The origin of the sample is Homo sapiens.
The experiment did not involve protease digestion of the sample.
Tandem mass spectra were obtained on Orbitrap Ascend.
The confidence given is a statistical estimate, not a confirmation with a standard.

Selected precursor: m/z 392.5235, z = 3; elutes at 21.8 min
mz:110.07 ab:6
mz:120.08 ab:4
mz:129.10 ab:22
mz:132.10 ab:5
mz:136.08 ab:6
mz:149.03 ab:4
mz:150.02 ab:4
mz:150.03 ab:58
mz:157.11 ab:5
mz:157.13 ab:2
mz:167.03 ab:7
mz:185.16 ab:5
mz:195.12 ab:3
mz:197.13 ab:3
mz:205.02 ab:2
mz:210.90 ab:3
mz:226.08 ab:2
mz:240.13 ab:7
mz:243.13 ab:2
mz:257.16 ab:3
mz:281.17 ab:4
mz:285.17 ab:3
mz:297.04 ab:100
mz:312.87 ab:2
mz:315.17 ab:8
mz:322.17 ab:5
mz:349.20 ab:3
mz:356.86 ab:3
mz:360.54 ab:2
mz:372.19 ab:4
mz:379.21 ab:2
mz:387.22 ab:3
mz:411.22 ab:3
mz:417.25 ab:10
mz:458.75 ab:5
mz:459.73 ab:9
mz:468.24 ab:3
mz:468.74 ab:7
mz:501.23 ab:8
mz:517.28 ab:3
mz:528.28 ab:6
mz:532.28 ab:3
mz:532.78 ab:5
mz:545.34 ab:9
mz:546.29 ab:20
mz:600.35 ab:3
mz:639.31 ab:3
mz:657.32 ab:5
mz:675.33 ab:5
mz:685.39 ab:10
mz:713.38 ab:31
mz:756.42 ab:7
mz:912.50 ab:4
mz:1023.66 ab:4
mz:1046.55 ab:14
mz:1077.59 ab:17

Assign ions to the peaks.
y1 +L 132.10, y3 +RE 417.25, y4 +E 546.29, y5 +E 675.33, b2 +KQ 257.16, b3 +D 372.19, b4 +E 501.23, y2-H2O 243.13, y4-H2O 528.28, y5-H2O 657.32, b2-NH3 240.13, b2-H2O^2 120.08

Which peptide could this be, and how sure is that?
KQDEEEREL (very high)